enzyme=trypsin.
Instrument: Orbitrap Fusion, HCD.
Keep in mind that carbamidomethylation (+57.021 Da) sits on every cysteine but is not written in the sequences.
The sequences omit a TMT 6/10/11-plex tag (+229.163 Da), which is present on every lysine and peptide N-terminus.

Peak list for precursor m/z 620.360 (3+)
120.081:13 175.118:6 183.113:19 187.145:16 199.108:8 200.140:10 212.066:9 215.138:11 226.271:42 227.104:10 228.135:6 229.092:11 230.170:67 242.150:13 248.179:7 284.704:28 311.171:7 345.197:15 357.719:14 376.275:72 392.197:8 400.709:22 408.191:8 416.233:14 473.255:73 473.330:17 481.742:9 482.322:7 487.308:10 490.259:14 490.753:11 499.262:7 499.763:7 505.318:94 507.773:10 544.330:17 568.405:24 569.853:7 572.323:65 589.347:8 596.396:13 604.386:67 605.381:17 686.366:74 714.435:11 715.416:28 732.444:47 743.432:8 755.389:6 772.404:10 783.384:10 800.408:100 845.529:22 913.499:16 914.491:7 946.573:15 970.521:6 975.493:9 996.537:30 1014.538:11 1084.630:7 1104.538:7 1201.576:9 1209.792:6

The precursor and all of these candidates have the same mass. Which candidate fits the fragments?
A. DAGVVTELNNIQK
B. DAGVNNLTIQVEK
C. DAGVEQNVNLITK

B: DAGVNNLTIQVEK. Matched b and y ions stand at 6 for A, 14 for B and 5 for C.

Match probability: 0.99
Assigned peaks:
| m/z | ion |
|---|---|
| 187.15 | LT-CO internal |
| 200.14 | NL-CO internal |
| 215.14 | LT internal |
| 228.14 | NL internal |
| 229.09 | NN internal |
| 230.17 | whole tag |
| 242.15 | IQ internal |
| 345.20 | b1+ |
| 357.72 | y4-H2O++ |
| 376.28 | y1+ |
| 416.23 | b2+ |
| 473.26 | b3+ |
| 487.31 | y2-H2O+ |
| 505.32 | y2+ |
| 544.33 | a4+ |
| 572.32 | b4+ |
| 604.39 | y3+ |
| 686.37 | b5+ |
| 714.44 | y4-H2O+ |
| 715.42 | y4-NH3+ |
| 732.44 | y4+ |
| 783.38 | b6-NH3+ |
| 800.41 | b6+ |
| 845.53 | y5+ |
| 913.50 | b7+ |
| 946.57 | y6+ |
| 996.54 | b8-H2O+ |
| 1014.54 | b8+ |